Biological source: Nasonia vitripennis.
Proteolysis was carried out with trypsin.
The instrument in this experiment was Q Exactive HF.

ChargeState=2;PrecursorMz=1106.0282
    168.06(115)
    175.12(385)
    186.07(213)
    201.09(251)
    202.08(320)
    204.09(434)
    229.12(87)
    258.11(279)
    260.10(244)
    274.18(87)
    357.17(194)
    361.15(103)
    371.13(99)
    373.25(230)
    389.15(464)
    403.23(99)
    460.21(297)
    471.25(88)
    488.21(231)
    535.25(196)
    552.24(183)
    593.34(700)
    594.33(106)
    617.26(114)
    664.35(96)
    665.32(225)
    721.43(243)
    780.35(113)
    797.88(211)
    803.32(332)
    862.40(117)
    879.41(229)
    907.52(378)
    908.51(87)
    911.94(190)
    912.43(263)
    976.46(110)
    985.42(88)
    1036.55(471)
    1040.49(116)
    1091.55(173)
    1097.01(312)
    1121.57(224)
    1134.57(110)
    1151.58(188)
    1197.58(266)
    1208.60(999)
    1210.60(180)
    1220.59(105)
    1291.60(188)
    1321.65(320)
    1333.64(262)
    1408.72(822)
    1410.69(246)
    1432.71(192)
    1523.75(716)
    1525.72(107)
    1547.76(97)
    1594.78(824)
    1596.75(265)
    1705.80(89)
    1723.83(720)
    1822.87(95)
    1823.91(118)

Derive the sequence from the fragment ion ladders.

Neutral precursor mass: 2210.042 Da, from m/z 1106.0282 at charge 2+.

The y ions, taken from the C-terminus, build up from water plus a proton (19.018):
y1 175.12: +156.10 = R
y2 274.18: +99.06 = V
y3 373.25: +99.07 = V
y5 593.34: +220.09 = a gap, perhaps G + Y
y6 721.43: +128.09 = K
y7 907.52: +186.09 = W
y8 1036.55: +129.03 = E
y9 1151.58: +115.03 = D
y10 1208.60: +57.02 = G
y12 1408.72: +200.12 = a gap, perhaps L/I + S, or T + V
y13 1523.75: +115.03 = D
y14 1594.78: +71.03 = A
y15 1723.83: +129.05 = E
Spacing between the final y ion and MH+: 487.22 = a gap, left open

b ions, from the N-terminus, starting at a proton (1.007):
b 260.10: +259.09 = a gap, perhaps C(+57.02) + V, or M + Q
b 389.15: +129.05 = E
b 488.21: +99.06 = V
b 617.26: +129.05 = E
b 803.32: +186.06 = a gap, perhaps W, or A + D, or E + G

Together the steps give <gap 259.09>EVEAD<gap 200.12>GDEWK<gap 220.09>VVR, with each open stretch written as its mass.

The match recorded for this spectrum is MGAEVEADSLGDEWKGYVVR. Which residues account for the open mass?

The gap of 259.09 is MGA, calculated 259.099.
The gap of 200.12 is SL, calculated 200.116.
The gap of 220.09 is GY, calculated 220.085.
Calculated mass 2210.031 Da; observed 2210.042 Da.

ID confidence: high
Labelled peaks: 1208.60 [y10], 1594.78 [y14], 1408.72 [y12], 1723.83 [y15], 1523.75 [y13], 593.34 [y5], 1036.55 [y8], 389.15 [b4], 175.12 [y1], 907.52 [y7], 803.32 [b8], 1321.65 [y11], 1097.01 [parent-H2O 2+], 258.11 [int. GAE], 912.43 [y16 2+ isotope], 201.09 [int. AE], 260.10 [b3], 721.43 [y6], 488.21 [b5], 373.25 [y3], 797.88 [y14 2+], 357.17 [int. GAEV], 911.94 [y16 2+], 1151.58 [y9], 862.40 [y15 2+], 1040.49 [y19 2+], 617.26 [b6], 1134.57 [y9-NH3], 976.46 [y17 2+], 361.15 [a4], 371.13 [b4-H2O], 1822.87 [y16], 1705.80 [y15-H2O], 985.42 [b10-H2O], 274.18 [y2], 229.12 [int. EV]